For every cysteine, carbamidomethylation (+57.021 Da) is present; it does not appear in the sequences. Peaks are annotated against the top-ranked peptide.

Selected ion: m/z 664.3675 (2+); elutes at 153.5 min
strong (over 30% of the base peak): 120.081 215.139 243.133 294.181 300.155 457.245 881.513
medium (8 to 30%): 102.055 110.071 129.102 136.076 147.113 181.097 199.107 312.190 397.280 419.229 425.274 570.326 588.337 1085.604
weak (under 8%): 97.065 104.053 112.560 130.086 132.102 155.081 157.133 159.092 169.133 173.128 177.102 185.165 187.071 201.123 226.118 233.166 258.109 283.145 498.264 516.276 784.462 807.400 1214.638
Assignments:
m/z 147.11: y(1)+
m/z 294.18: y(2)+
m/z 457.25: y(3)+
m/z 570.33: y(4)+
m/z 784.46: y(6)+
m/z 881.51: y(7)+
m/z 1085.60: y(9)+
m/z 1214.64: y(10)+
m/z 243.13: b(2)+
m/z 300.16: b(3)+
m/z 129.10: y(1)-H2O+
m/z 130.09: y(1)-NH3+
m/z 215.14: a(2)+
m/z 181.10: internal PT-H2O
m/z 187.07: internal EG
m/z 199.11: internal PT
m/z 312.19: internal PTL
m/z 425.27: internal PTLI
m/z 588.34: internal PTLIY
m/z 102.06: immonium E
m/z 120.08: immonium F
m/z 136.08: immonium Y
Top hit: IEGFPTLIYFK
Confidence in the match: high
Alternatives: n/a
Modifications: none | Monoisotopic mass: 1326.7224 Da | Bonds covered: 9 of 10 | Protein's organism: Plasmodium berghei | Measured neutral mass: 1326.720 Da | Order taken from the database: T6-L7

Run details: Digestion protease: trypsin. Mass spectrometer used: Q Exactive Plus.